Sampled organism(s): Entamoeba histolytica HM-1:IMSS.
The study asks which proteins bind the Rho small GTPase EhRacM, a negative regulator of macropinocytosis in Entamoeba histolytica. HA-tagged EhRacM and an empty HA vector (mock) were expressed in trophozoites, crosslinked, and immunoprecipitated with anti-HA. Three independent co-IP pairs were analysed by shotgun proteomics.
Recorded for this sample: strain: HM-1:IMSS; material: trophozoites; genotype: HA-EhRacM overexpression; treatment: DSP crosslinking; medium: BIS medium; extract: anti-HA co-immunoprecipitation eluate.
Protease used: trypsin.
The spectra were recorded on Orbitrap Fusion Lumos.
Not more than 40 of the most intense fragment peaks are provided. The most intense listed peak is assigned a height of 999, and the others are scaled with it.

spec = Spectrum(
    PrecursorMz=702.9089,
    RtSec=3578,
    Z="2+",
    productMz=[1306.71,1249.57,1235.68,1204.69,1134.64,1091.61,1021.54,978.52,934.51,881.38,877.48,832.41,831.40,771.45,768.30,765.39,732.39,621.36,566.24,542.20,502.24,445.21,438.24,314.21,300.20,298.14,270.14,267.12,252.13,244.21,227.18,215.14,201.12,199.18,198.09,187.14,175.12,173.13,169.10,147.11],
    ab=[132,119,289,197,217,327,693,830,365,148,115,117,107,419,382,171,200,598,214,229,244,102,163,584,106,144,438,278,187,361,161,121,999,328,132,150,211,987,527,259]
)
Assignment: SILITQQPTYIK
How sure: very strong
Close rivals: -
Modified residues: none | Elemental formula: C65H109N15O19 | Precursor mass error: +0.6 ppm | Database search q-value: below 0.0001 | Protein's organism: Entamoeba histolytica | Observed mass: 1403.803 Da | Order not shown by the fragments: S1-I2, P8-I11
Matched peaks:
147.11,y1
173.13,a2
187.14,int(IT-CO)
199.18,int(IL-CO)
201.12,b2
215.14,int(IT)
227.18,int(IL)
314.21,b3
621.36,y5
732.39,y6-NH3
877.48,y7
978.52,y8
1091.61,y9
1204.69,y10